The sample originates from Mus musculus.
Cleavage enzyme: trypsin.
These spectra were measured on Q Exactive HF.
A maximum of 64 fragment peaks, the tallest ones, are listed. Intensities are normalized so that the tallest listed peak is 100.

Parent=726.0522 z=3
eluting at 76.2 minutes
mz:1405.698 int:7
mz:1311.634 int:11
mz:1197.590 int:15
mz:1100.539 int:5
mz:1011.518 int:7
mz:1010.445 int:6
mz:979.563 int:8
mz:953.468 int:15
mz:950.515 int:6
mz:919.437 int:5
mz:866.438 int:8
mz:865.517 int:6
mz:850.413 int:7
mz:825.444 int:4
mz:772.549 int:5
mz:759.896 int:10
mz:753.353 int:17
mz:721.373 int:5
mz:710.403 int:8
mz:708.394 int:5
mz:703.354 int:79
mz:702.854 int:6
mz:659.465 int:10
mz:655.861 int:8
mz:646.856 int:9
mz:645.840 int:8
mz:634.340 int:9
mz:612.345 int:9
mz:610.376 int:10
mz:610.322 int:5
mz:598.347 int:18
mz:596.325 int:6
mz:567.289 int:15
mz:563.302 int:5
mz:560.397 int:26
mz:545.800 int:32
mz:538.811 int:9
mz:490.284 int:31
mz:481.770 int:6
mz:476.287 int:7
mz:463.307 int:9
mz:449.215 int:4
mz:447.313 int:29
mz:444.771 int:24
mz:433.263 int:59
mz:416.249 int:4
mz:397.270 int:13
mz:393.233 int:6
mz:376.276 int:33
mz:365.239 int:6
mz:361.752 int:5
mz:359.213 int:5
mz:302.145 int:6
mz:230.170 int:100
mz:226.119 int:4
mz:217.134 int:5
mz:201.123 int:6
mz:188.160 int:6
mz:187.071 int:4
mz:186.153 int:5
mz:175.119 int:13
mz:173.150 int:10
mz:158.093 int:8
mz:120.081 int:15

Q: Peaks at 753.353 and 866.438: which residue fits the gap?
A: Difference 113.085, in line with leucine or isoleucine (L/I) (residue mass 113.084).

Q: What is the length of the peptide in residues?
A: Peptide length = 15 residues.

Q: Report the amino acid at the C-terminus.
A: Arginine, written R.

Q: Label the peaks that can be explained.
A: 175.119 = y1 +R, 567.289 = y5, 753.353 = y7 +GE, 866.438 = y8 +L, 953.468 = y9 +S, 1100.539 = y10 +F, 1197.590 = y11 +P, 1311.634 = y12 +N, 393.233 = b1 +[+229.1629]-Y, 865.517 = b3 +K[+229.1629]D, 433.263 = b3²⁺, 979.563 = b4 +N, 490.284 = b4²⁺, 538.811 = b5²⁺ +P, 612.345 = b6²⁺ +F, 655.861 = b7²⁺ +S, 158.093 = y1-NH3, 302.145 = y3-NH3, 449.215 = y4-NH3, 481.770 = b4-NH3²⁺, 646.856 = b7-H2O²⁺, 365.239 = a1, 120.081 = Imm-F, 230.170 = whole tag

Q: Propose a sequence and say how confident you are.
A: [+229.1629]-YK[+229.1629]DNPFSLGETFGSR, probability 99%
Probably mixed in: [+229.1629]-WK[+229.1629]DSDEADLVLAK[+229.1629], 3+, precursor 726.42. Ions: 376.276 = y1, 447.313 = y2, 560.397 = y3, 659.465 = y4, 772.549 = y5, 1405.698 = b8